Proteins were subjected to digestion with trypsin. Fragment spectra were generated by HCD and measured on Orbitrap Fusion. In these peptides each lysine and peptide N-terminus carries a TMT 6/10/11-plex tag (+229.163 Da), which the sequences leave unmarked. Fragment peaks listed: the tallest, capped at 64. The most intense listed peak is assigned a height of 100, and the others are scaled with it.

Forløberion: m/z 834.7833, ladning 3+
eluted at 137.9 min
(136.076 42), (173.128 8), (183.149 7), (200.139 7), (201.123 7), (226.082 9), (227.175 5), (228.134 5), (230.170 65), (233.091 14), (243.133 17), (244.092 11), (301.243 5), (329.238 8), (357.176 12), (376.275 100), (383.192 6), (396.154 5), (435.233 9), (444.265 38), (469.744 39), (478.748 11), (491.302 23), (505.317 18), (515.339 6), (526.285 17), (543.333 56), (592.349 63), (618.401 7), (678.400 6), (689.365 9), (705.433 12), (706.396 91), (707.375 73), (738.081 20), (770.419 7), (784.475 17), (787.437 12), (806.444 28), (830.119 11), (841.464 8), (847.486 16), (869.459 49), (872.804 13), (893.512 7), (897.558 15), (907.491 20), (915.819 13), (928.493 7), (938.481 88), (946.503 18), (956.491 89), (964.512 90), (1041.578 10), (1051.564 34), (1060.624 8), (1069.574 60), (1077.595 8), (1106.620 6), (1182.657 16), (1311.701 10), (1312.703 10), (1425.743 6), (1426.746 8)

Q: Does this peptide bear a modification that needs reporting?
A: No, none.

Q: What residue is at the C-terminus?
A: Lysine [K].

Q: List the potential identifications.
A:
1. VDVYYSLLENIGTVDTDK: 0.99

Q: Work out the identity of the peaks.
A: 376.275 (y1); 706.396 (b4); 964.512 (y7); 956.491 (b6); 938.481 (b6-H2O); 707.375 (y4); 230.170 (intact tag); 592.349 (y3); 1069.574 (b7); 543.333 (b3); 869.459 (b5); 136.076 (Y immonium); 444.265 (b2); 1051.564 (b7-H2O); 806.444 (y5); 491.302 (y2); 907.491 (y6); 946.503 (y7-H2O); 243.133 (int. LE); 1182.657 (b8); 357.176 (int. LEN); 244.092 (int. EN); 1041.578 (a7); 1312.703 (b9+i); 1311.701 (b9); 689.365 (y4-H2O); 226.082 (int. EN-H2O); 1077.595 (y8); 1426.746 (b10+i); 173.128 (int. SL-CO); 329.238 (b1); 841.464 (a5); 200.139 (int. NI-CO); 928.493 (a6); 201.123 (int. SL); 515.339 (a3); 678.400 (a4); 1425.743 (b10); 227.175 (int. LL); 228.134 (int. NI); 301.243 (a1)

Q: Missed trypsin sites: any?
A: Missed cleavages: none.

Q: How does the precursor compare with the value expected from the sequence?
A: From the calculated m/z, 834.7842, an error of -1.0 ppm follows.

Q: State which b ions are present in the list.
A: b1, b2, b3, b4, b5, b6, b7, b8, b9 and b10.